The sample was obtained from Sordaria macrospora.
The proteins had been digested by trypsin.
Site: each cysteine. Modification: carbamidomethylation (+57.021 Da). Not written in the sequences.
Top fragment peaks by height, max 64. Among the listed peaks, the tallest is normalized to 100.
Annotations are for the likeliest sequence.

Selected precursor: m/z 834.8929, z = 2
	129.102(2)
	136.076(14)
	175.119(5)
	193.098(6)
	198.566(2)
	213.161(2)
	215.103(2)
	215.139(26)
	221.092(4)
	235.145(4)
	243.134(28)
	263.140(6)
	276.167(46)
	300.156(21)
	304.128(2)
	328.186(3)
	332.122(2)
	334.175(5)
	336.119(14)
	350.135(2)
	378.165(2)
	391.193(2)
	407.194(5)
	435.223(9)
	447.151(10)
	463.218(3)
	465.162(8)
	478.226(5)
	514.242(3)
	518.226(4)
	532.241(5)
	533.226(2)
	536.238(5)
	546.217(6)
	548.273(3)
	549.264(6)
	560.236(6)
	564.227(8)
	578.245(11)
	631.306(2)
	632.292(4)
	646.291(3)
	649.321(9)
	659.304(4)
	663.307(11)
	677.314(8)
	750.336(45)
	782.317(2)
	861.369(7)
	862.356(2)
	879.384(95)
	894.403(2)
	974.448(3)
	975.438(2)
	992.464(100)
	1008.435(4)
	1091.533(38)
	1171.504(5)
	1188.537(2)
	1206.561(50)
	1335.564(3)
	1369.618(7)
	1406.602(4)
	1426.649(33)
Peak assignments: y1+ +R (175.119); y2+ +T (276.167); y3+ +D (391.193); y4+ +S (478.226); y5+ +A (549.264); y6+ +N (663.307); y7+ +S (750.336); y8+ +E (879.384); y9+ +I (992.464); y10+ +V (1091.533); y11+ +D (1206.561); y12+ +Y (1369.618); y13+ +G (1426.649); b2+ +LE (243.134); b3+ +G (300.156); b4+ +Y (463.218); b5+ +D (578.245); b6+ +V (677.314); y5-NH3+ (532.241); y8-H2O+ (861.369); y8-NH3+ (862.356); y9-H2O+ (974.448); y9-NH3+ (975.438); b5-H2O+ (560.236); b6-H2O+ (659.304); a2+ (215.139); a4+ (435.223); a6+ (649.321); int GY-CO (193.098); int VI (213.161); int DV (215.103); int GY (221.092); int DVI (328.186); int EGY-H2O (332.122); int GYD (336.119); int EGY (350.135); int YDV (378.165); int EGYD (465.162); immonium Y (136.076)
Candidate sequences:
- LEGYDVIESNASDTR (0.99)
Mods: none
Backbone bonds with an ion: 13 of 14